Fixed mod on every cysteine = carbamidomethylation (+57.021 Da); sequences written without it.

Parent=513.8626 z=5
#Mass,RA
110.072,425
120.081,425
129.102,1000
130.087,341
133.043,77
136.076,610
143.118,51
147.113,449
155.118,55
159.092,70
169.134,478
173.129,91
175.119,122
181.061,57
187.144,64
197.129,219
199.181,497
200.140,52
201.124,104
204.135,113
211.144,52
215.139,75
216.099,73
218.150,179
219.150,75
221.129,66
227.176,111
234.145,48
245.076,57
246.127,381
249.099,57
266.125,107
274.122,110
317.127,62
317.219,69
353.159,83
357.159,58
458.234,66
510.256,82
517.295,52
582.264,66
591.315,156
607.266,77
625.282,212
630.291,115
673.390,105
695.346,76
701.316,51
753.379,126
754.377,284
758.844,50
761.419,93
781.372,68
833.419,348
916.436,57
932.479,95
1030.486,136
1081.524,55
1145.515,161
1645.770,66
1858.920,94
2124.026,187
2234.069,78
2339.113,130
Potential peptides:
1. LLSQHQTIKEEIDNYKDEYAK (99%)
Modified residues: none
Elemental formula: C113H177N29O39
Calculated mass: 2564.2758 Da
Intensity explained: 57%
Cleavages seen: 12 of 20
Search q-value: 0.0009
Order taken from the database: S3-Q4, H5-Q6, T7-K9, E10-I12, E18-Y19
Fragment matches:
110.07 imm. H
129.10 y1-H2O
130.09 y1-NH3
136.08 imm. Y
147.11 y1
187.14 TI-CO internal
197.13 TI-H2O internal
199.18 a2
200.14 y2-H2O
201.12 y2-NH3
215.14 TI internal
216.10 SQ internal
218.15 y2
227.18 b2
245.08 DE internal
266.13 QH internal
353.16 SQH internal
510.26 y4
625.28 y5
753.38 y6
758.84 y12²⁺
916.44 y7
1030.49 y8
1145.52 y9
1858.92 y15
2124.03 y17
2234.07 y18-H2O
2339.11 y19

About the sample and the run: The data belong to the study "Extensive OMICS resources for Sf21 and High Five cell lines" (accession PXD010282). Species in the dataset: Spodoptera frugiperda and Trichoplusia ni. Experimental condition: strain: Sf21; material: cells; extract: tryptic peptides, high pH reversed-phase prefractionated; method: MaxQuant Andromeda peak list, HCD FTMS. The protease here was trypsin. Multiply charged fragments may be listed at their singly charged m/z, since the data were charge-deconvoluted.